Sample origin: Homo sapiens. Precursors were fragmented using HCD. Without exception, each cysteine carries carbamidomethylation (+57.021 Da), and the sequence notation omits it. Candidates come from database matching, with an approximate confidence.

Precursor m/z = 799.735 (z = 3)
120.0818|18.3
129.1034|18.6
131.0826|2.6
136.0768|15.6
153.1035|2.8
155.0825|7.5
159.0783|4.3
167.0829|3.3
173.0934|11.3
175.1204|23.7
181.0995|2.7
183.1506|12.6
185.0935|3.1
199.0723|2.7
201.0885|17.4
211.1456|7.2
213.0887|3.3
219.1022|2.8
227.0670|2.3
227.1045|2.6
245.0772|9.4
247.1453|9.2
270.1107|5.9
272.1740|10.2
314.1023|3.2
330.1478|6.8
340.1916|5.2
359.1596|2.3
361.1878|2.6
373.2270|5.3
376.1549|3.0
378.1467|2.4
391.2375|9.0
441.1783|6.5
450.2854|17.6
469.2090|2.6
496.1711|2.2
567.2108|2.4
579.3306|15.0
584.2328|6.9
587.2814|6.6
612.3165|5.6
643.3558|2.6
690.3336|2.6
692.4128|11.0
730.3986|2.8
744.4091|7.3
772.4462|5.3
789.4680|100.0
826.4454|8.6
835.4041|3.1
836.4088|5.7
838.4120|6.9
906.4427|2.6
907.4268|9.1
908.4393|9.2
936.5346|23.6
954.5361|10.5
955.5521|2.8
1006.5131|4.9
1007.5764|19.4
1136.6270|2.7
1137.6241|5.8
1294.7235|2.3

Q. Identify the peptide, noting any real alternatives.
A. KVYPNGAEDESAEAFPLEFKR
Confidence: 99%

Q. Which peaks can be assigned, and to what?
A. y1 +R (175.12) | y3 +FK (450.29) | y4 +E (579.33) | y5 +L (692.41) | y6 +P (789.47) | y7 +F (936.53) | y8 +A (1007.58) | y9 +E (1136.63) | b3 +KVY (391.24) | b7 (730.40) | y6-NH3 (772.45) | b2-NH3 (211.15) | b3-H2O (373.23) | internal-SA-CO (131.08) | internal-SA (159.08) | internal-AE-CO (173.09) | internal-AE (201.09) | internal-ED-H2O (227.07) | internal-ED (245.08) | internal-PLE (340.19) | internal-SAEA (359.16) | internal-PNGAE (469.21) | internal-PNGAED (584.23) | imm(F) (120.08) | imm(Y) (136.08)

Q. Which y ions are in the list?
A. y1, y3, y4, y5, y6, y7, y8 and y9.

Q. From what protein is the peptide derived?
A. Pro-opiomelanocortin (POMC, P01189), residues 158 to 178.